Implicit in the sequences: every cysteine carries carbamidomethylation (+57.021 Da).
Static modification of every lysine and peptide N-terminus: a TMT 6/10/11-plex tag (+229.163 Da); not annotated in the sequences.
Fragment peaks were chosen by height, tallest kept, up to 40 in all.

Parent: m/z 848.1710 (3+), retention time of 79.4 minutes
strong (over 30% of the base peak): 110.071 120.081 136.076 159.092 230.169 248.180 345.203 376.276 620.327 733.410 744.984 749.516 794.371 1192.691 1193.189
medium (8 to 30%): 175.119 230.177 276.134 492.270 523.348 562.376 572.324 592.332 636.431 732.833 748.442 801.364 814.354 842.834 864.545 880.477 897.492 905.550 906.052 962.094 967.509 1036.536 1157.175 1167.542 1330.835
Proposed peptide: DFQLFSSPLGKDLLFK [almost certain, 99%]
Modifications: only the fixed ones; Theoretical neutral mass: 2541.4815 Da; Backbone bonds with an ion: 12 of 15; Source protein: Serotransferrin (Tf, Q921I1); Protein's organism: Mus musculus; Order not fixed by the main ion series: P8-K11
Annotation:
120.081,imm(F)
230.169,cleaved tag
276.134,FQ internal
345.203,b1
376.276,y1
492.270,b2
523.348,y2
592.332,a3
620.327,b3
636.431,y3
733.410,b4
744.984,y9(2+)
749.516,y4
864.545,y5
880.477,b5
897.492,b12(2+)
905.550,y12(2+)
906.052,y12(2+) isotope
962.094,y13(2+)
967.509,b6
1036.536,b7-H2O

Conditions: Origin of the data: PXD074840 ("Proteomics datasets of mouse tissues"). Organism of origin: Mus musculus. Tissue-resolved proteome and N-glycoproteome atlas of adult male and female C57BL/6N mice across many tissues. Each tissue was analysed as a TMT 11-plex set of five males and five females plus a pooled reference. Experimental condition: strain: C57BL/6N; sex: male and female mixed in TMT set. The protease here was trypsin. Instrument and fragmentation method: Orbitrap Exploris 240, HCD.